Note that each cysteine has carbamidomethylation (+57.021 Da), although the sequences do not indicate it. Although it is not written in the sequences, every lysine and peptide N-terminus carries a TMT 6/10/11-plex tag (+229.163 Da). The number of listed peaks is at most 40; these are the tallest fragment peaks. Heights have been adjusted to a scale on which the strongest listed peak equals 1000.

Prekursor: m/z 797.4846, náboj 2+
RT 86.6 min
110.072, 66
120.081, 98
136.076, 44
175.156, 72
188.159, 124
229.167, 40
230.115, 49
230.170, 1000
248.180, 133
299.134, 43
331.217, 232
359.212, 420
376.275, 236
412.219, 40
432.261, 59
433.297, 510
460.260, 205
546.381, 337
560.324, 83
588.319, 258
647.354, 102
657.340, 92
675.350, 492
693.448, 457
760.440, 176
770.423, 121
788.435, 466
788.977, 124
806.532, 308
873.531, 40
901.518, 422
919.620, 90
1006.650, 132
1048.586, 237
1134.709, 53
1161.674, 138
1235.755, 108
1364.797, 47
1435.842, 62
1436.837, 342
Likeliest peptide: ETQSIIFLGK
Estimated probability: 99%
Elemental formula: C68[13C]8H126N14[15N]2O20 | Precursor error: +0.2 ppm | Cleavages seen: 9 of 9 | Precursor neutral mass: 1592.955 Da
Identified fragments: 230.170: intact tag; 433.297: y2; 675.350: b4; 788.435: b5; 693.448: y4; 901.518: b6; 359.212: b1; 546.381: y3; 806.532: y5; 588.319: b3; 1048.586: b7; 376.275: y1; 331.217: a1; 460.260: b2; 760.440: a5; 1161.674: b8; 1006.650: y7; 788.977: parent-NH3++; 770.423: b5-H2O; 1235.755: y9; 647.354: a4; 120.081: immonium F; 657.340: b4-H2O; 919.620: y6; 560.324: a3; 432.261: a2; 1134.709: y8; 230.115: internal TQ

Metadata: The sample material stems from Bos taurus. The sample: material: serum. Protease for the digest: trypsin. Instrument: Q Exactive.